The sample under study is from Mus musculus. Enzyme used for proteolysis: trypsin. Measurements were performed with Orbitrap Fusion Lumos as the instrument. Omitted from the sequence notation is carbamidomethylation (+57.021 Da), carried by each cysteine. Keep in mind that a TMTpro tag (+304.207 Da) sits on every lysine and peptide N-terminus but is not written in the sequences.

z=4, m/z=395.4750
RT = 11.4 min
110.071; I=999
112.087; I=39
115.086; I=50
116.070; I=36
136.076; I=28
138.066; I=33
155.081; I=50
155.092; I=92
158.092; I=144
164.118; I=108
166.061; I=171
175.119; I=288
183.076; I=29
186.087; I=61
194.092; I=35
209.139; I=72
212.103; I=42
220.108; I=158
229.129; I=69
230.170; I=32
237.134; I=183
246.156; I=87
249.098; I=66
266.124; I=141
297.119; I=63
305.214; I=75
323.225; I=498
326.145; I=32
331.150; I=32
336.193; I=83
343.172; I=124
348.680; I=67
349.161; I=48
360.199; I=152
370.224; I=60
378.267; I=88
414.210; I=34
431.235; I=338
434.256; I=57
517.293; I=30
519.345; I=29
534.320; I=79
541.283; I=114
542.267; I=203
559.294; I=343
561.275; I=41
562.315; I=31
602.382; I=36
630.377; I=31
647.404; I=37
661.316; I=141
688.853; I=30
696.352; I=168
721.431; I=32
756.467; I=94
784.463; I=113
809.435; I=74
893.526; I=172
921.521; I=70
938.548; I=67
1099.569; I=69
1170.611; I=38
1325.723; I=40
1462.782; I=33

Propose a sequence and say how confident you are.
VHQTLHQANAR 99%

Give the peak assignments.
175.119,y1
246.156,y2
360.199,y3
431.235,y4
559.294,y5
696.352,y6
348.680,y6(2+)
809.435,y7
158.092,y1-17
229.129,y2-17
343.172,y3-17
414.210,y4-17
542.267,y5-17
186.087,int AN
266.124,int HQ
110.071,imm(H)
112.087,imm(R-17)
305.214,cleaved tag

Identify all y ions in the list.
y1, y2, y3, y4, y5, y6 and y7.